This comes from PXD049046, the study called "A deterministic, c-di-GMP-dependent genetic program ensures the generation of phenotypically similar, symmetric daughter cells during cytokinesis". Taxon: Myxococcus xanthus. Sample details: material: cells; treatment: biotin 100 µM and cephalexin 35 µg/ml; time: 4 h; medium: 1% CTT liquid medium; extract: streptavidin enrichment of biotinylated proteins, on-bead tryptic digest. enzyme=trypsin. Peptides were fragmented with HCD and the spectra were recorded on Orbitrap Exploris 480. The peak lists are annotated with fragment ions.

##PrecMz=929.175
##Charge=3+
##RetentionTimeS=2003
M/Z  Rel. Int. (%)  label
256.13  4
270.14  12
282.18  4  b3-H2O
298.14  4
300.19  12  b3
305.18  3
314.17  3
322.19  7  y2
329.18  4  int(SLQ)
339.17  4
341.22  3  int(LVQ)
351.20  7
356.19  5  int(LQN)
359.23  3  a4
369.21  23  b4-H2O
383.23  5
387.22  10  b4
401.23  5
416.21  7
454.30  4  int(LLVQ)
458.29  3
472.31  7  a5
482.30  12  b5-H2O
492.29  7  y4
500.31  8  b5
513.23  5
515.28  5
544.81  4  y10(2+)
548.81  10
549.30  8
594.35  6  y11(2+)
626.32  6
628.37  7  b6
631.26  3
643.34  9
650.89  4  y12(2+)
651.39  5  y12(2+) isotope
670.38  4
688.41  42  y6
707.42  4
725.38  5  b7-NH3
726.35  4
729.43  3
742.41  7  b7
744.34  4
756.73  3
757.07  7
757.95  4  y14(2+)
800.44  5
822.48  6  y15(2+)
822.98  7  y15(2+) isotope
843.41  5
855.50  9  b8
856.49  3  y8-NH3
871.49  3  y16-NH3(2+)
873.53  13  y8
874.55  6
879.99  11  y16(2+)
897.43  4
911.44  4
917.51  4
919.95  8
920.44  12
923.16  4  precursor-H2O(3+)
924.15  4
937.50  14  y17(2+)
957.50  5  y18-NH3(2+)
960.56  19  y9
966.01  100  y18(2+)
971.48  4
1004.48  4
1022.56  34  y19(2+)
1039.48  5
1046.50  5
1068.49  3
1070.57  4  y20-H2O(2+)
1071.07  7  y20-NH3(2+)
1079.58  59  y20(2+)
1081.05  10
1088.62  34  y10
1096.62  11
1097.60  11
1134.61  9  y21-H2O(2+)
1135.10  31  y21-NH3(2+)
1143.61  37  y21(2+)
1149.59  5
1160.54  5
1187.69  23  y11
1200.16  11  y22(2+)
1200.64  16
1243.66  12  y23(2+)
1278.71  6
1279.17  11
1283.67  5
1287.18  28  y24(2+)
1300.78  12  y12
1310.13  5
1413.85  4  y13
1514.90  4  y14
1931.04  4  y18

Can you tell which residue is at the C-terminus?
That is arginine (R).

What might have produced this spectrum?
IVSSLQNLGDDETLLVQSGKPVGIFR 99%

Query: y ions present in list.
y2, y4, y6, y8, y9, y10, y11, y12, y13, y14, y15, y16, y17, y18, y19, y20, y21, y22, y23 and y24.

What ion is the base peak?
m/z 966.01 is due to y18(2+), that is, the last 18 residues (GDDETLLVQSGKPVGIFR), charge 2+.

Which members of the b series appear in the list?
b3, b4, b5, b6, b7 and b8.